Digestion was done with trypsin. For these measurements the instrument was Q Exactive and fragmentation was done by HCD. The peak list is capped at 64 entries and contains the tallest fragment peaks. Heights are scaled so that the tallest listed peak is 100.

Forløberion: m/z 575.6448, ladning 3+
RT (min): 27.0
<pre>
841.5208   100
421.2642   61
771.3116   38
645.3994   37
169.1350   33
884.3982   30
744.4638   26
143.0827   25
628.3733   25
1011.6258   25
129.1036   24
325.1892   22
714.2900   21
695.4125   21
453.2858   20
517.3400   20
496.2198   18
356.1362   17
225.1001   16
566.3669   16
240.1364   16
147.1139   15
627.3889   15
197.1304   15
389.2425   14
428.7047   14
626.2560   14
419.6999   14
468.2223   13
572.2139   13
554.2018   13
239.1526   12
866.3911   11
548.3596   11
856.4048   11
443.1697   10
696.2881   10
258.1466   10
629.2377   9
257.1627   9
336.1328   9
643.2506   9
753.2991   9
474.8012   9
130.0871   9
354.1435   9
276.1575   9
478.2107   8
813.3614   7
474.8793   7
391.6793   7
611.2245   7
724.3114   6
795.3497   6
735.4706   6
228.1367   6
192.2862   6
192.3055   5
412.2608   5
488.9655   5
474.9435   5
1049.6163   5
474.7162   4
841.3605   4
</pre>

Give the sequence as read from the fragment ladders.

Precursor record: m/z 575.6448 | charge 3+ | neutral mass 1723.913 Da.

y series, C-terminal end first, starting from the mass of water plus a proton (19.018):
y1 147.1139: +128.0961 = K
y2 276.1575: +129.0436 = E
y3 389.2425: +113.0850 = L/I
y4 517.3400: +128.0975 = K
y5 645.3994: +128.0594 = Q
y6 744.4638: +99.0644 = V
y7 841.5208: +97.0570 = P
y9 1011.6258: +170.1050 = maybe A + V, or G + L/I; order not shown
What remains between the final y ion and the whole peptide (MH+)? 713.29 = a gap that this step does not resolve

b ladder, starting at 1.007 for a proton, read from the N-terminus:
b2 143.0827: +142.0754 = a mass that would fit A + A
b(n) 496.2198: +353.1371 = a gap that this step does not resolve
b(n) 714.2900: +218.0702 = maybe A + M(+15.99), or M + S; order not shown
b(n) 771.3116: +57.0216 = G
b(n) 884.3982: +113.0866 = L/I

Result: {142.0754}{353.1371}{218.0702}GLPVQKLEK, incomplete where a mass is shown. Each L may be isoleucine.

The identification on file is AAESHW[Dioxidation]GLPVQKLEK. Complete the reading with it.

142.0754: AA, 142.074 by calculation
353.1371: ESH, 353.134 by calculation
218.0702: W[Dioxidation], 218.069 by calculation
The peptide's calculated mass is 1723.889 Da.

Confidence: probable, 90%
What each peak is: [(147.1139, "y1"), (276.1575, "y2"), (389.2425, "y3"), (517.3400, "y4"), (645.3994, "y5"), (744.4638, "y6"), (841.5208, "y7"), (421.2642, "y7^2"), (1011.6258, "y9"), (143.0827, "b2"), (496.2198, "b5"), (714.2900, "b6"), (771.3116, "b7"), (884.3982, "b8"), (129.1036, "y1-18"), (130.0871, "y1-17"), (258.1466, "y2-18"), (627.3889, "y5-18"), (628.3733, "y5-17"), (412.2608, "y7-18^2"), (478.2107, "b5-18"), (753.2991, "b7-18"), (866.3911, "b8-18"), (468.2223, "a5"), (856.4048, "a8"), (169.1350, "internal-PV-28"), (197.1304, "internal-PV"), (225.1001, "internal-SH"), (228.1367, "internal-VQ"), (257.1627, "internal-QK"), (325.1892, "internal-PVQ"), (336.1328, "internal-ESH-18"), (354.1435, "internal-ESH"), (356.1362, "internal-HW[Dioxidation]"), (443.1697, "internal-SHW[Dioxidation]"), (453.2858, "internal-PVQK"), (566.3669, "internal-PVQKL"), (572.2139, "internal-ESHW[Dioxidation]"), (695.4125, "internal-PVQKLE")]